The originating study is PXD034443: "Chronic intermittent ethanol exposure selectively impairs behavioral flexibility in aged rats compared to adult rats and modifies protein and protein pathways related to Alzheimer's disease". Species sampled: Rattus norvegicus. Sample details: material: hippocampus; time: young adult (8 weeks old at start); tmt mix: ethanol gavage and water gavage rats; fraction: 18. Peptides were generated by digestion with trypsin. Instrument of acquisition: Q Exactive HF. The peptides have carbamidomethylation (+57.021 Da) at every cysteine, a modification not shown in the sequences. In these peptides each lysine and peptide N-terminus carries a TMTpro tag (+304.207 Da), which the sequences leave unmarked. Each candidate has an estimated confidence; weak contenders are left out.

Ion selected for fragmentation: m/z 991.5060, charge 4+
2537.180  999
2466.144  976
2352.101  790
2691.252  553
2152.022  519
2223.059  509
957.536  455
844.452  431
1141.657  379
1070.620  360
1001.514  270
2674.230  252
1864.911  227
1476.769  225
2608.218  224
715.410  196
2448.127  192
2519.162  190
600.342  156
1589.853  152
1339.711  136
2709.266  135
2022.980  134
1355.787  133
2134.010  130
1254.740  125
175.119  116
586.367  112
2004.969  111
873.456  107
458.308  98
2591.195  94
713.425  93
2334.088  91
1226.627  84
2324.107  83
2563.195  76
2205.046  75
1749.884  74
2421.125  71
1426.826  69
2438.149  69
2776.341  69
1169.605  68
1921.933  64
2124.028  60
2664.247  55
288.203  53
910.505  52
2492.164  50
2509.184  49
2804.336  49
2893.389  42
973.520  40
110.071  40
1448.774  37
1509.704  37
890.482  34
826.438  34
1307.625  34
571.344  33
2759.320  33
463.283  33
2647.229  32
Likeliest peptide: SAHLCQPAGIHICDGTEAENAATLALLEEQGLIR (99%)
Chemical formula: C162[13C]7H277N47[15N]2O56S2 | Theoretical neutral mass: 3961.9951 Da | Mass error: -0.0 ppm | Explained intensity: 93% | Bonds covered: 30 of 33 | Stretches of unproven order: S1-A2, P7-A8, G31-L32
Peak identities: 2537.180: b21, 2466.144: b20, 2352.101: b19, 2691.252: b23-H2O, 2152.022: b17, 2223.059: b18, 957.536: y8, 844.452: y7, 1141.657: y10, 1070.620: y9, 1001.514: b6, 1864.911: b14, 1476.769: b11, 2608.218: b22, 715.410: y6, 2448.127: b20-H2O, 2519.162: b21-H2O, 600.342: b3, 1589.853: b12, 1339.711: b10, 2709.266: b23, 2022.980: b16, 1355.787: y12, 2134.010: b17-H2O, 1254.740: y11, 175.119: y1, 586.367: y5, 2004.969: b16-H2O, 873.456: b5, 458.308: y4, 2591.195: b22-NH3, 713.425: b4, 2334.088: b19-H2O, 1226.627: b9, 2324.107: a19, 2205.046: b18-H2O, 1749.884: b13, 1426.826: y13, 2438.149: a20, 1169.605: b8, 1921.933: b15, 2124.028: a17, 288.203: y2, 2509.184: a21, 2804.336: b24-H2O, 2893.389: b25, 973.520: a6, 110.071: imm(H), 1448.774: a11, 826.438: y7-H2O, 463.283: b2